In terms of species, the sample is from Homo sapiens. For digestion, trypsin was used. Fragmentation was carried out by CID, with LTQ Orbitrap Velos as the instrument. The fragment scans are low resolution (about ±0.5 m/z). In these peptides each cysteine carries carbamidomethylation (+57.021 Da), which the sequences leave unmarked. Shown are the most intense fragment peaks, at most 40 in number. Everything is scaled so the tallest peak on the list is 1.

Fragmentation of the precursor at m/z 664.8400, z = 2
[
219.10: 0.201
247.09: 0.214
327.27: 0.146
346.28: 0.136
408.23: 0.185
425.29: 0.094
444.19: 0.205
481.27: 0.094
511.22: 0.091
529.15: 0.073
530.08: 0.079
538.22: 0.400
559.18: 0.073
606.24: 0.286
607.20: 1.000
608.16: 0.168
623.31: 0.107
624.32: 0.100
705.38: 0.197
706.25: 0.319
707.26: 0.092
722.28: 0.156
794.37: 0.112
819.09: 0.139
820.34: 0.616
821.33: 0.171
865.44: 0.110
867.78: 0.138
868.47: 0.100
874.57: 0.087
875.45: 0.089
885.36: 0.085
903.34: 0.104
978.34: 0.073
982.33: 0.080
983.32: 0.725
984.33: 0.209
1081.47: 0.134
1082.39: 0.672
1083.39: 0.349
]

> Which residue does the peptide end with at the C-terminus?
R, arginine.

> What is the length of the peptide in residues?
Residues: 11.

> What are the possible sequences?
FVVYNVYMAGR(+10)
Chance of being right: 99%

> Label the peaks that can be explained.
- 444.19: y(4)
- 607.20: y(5)
- 706.25: y(6)
- 820.34: y(7)
- 983.32: y(8)
- 1082.39: y(9)
- 247.09: b(2)
- 346.28: b(3)
- 623.31: b(5)
- 722.28: b(6)
- 885.36: b(7)
- 606.24: b(5)-NH3
- 705.38: b(6)-NH3
- 219.10: a(2)
- 481.27: a(4)
- 608.16: y(5) iso1
- 707.26: y(6) iso1
- 821.33: y(7) iso1
- 984.33: y(8) iso1
- 1083.39: y(9) iso1

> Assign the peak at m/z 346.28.
The ion observed at m/z 346.28 is b(3). It represents the first 3 residues (FVV), charge 1+.

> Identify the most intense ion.
At m/z 607.20: y(5), corresponding to the last 5 residues (YMAGR), charge 1+.